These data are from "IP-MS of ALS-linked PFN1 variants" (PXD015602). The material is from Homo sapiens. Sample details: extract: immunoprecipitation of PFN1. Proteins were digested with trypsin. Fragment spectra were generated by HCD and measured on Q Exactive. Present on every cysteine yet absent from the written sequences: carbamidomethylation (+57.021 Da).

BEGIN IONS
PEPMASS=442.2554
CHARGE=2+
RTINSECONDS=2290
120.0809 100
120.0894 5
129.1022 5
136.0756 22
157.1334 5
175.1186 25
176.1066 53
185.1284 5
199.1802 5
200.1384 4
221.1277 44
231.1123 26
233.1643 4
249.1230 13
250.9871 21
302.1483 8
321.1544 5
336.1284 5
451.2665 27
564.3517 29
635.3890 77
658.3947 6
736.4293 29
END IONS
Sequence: FTAILYR 99%
PTMs: none
Chemical formula: C43H66N10O10
Precursor mass error: -0.1 ppm
Matched intensity: 79%
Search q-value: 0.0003
Protein's organism: Homo sapiens
Neutral mass: 882.496 Da
Residues the ladder does not order: L5-Y6
Peak annotations: [(120.0809, "imm F"), (635.3890, "y5"), (221.1277, "a2"), (736.4293, "y6"), (564.3517, "y4"), (451.2665, "y3"), (231.1123, "b2-H2O"), (175.1186, "y1"), (136.0756, "imm Y"), (249.1230, "b2"), (302.1483, "b3-H2O"), (157.1334, "internal AI-CO"), (185.1284, "internal AI"), (321.1544, "y2-NH3")]